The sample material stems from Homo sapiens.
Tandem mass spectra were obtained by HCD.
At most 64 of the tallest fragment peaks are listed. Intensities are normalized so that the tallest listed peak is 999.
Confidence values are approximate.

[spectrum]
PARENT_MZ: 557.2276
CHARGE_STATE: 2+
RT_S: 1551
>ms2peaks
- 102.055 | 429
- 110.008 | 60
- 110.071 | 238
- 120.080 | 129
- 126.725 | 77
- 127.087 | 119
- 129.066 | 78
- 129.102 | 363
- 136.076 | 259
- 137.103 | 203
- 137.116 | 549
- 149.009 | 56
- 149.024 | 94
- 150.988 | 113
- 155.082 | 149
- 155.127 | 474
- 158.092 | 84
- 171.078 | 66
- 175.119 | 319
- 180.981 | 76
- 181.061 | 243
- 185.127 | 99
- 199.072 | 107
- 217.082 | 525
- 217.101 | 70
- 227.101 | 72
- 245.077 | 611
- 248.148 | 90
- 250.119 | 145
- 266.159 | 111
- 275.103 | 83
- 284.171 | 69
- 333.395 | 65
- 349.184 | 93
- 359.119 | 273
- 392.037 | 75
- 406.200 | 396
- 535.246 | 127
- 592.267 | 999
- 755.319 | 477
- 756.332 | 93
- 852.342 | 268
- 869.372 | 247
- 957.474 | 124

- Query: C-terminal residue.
  Arginine, i.e. R.

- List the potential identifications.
  DENYGEGSSR (99%)

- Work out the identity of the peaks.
  102.055 -> imm(E), 136.076 -> imm(Y), 158.092 -> y1-NH3, 175.119 -> y1, 217.082 -> a2, 245.077 -> b2, 349.184 -> y3, 359.119 -> b3, 406.200 -> y4, 535.246 -> y5, 592.267 -> y6, 755.319 -> y7, 852.342 -> y8-NH3, 869.372 -> y8

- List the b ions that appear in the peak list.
  b2 and b3.

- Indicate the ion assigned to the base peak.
  m/z 592.267 is labelled y6, which refers to the last 6 residues (GEGSSR), charge 1+.

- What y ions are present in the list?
  y1, y3, y4, y5, y6, y7 and y8.

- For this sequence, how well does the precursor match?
  Calc. m/z 557.2258, error +3.2 ppm.